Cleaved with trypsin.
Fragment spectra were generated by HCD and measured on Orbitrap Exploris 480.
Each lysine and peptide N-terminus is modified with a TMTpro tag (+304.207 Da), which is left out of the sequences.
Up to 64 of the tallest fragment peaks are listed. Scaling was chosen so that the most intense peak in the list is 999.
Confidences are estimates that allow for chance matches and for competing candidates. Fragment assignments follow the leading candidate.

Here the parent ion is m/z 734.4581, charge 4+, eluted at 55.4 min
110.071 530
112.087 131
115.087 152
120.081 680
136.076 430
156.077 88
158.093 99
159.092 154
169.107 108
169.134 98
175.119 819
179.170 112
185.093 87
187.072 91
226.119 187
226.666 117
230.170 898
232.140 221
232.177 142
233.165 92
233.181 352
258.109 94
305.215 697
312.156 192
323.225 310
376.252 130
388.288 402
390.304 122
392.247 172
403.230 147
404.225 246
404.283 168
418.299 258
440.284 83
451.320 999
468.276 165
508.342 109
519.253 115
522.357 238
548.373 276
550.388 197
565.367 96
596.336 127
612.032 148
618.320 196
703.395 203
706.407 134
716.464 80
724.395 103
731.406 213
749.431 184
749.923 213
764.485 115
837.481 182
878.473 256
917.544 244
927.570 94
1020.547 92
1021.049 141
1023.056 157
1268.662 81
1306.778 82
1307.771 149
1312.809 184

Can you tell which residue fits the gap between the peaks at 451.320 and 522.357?
Peak-to-peak difference 71.037; matches alanine (A), residue mass 71.037.

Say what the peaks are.
451.320 y(1) +K | 522.357 y(2) +A | 764.485 y(4) +EI | 468.276 b(1) +Y | 596.336 b(2) +Q | 724.395 b(3) +Q | 837.481 b(4) +L | 440.284 a(1) | 136.076 immonium Y | 305.215 intact tag

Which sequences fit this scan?
YQQLIKENLKEIAK
Match confidence: 0.99

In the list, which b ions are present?
b1, b2, b3 and b4.

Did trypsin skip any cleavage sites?
n = 2; after K6 and K10.